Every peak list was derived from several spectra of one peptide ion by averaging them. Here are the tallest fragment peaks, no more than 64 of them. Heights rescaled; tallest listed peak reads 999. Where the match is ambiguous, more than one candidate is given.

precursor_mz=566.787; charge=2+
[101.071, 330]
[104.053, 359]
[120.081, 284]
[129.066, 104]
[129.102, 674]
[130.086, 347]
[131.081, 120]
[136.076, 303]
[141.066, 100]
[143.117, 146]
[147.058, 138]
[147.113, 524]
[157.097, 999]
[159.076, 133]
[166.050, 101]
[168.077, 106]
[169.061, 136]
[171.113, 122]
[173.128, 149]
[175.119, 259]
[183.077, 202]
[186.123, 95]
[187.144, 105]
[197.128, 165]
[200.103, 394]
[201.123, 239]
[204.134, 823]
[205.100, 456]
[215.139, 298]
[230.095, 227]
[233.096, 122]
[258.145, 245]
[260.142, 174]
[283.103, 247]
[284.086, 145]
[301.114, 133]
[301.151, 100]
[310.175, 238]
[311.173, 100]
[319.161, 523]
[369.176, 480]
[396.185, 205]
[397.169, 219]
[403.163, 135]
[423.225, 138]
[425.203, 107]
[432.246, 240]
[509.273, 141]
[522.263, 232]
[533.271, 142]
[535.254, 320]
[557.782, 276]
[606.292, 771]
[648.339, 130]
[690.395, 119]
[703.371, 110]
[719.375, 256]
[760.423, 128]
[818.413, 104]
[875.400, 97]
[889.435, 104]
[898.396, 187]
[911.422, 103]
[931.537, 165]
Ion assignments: y1 at 147.113, y2 at 204.134, y3 at 319.161, y4 at 432.246, y5 at 535.254, y6 at 648.339, b1 at 200.103, y1-18 at 129.102, y1-17 at 130.086, y2-18 at 186.123, y3-18 at 301.151, b8-18 at 911.422, prec-18^2 at 557.782, imm(Q) at 101.071
Proposed sequence: (+71.04)-QGDLICLDGK (99%)
Mods: propionamide on the N-terminus | Calculated monoisotopic mass: 1131.5594 Da | Bond coverage: 7 of 9 | Protein: Succinate--CoA ligase [ADP-forming] subunit beta (sucC, P0A836) | Residues: 206-215

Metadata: Sample source (organism): Escherichia coli. Fragmentation was done with HCD.